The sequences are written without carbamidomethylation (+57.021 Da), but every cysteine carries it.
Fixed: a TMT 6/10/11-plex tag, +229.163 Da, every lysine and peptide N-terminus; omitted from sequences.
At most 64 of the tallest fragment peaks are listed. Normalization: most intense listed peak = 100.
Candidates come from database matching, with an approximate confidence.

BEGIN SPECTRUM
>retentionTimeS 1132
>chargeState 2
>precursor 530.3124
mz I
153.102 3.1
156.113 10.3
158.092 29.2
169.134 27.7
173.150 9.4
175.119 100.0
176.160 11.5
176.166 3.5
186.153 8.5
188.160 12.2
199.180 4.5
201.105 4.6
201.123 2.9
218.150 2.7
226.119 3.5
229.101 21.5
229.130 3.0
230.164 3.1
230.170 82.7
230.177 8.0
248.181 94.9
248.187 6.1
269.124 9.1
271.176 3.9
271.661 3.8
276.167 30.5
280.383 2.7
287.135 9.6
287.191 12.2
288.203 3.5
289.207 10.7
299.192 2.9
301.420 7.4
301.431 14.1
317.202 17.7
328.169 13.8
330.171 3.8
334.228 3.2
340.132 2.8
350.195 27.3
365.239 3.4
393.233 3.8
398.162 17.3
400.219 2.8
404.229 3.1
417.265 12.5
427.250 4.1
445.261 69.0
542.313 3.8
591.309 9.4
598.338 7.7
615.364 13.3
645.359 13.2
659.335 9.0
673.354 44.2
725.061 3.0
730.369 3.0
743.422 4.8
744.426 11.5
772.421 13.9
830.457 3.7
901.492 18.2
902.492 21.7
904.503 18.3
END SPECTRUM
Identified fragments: 175.119: y1, 288.203: y2, 615.364: y5, 743.422: y6, 317.202: b1, 445.261: b2, 542.313: b3, 673.354: b4, 772.421: b5, 158.092: y1-NH3, 271.176: y2-NH3, 598.338: y5-NH3, 427.250: b2-H2O, 289.207: a1, 417.265: a2, 645.359: a4, 744.426: a5, 328.169: int. PMV, 230.170: tag ion
ID: SQPMVLR
Chance of being right: 0.99
Chemical formula: C43[13C]4H83N12[15N]O12S; Calculated monoisotopic mass: 1058.6109 Da; Share of listed intensity explained: 49%; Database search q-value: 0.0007; Organism: Mus musculus; Precursor neutral mass: 1058.610 Da

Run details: The origin of the sample is Mus musculus. The sample: run type: fraction series; material: hippocampus; time: 12 months of age; extract: RIPA-insoluble fraction (8 M urea, 2% SDS); tmt mix: wild type and N40K transgenic; fraction: 36. Digest: trypsin. Recorded with HCD fragmentation (instrument: Q Exactive HF).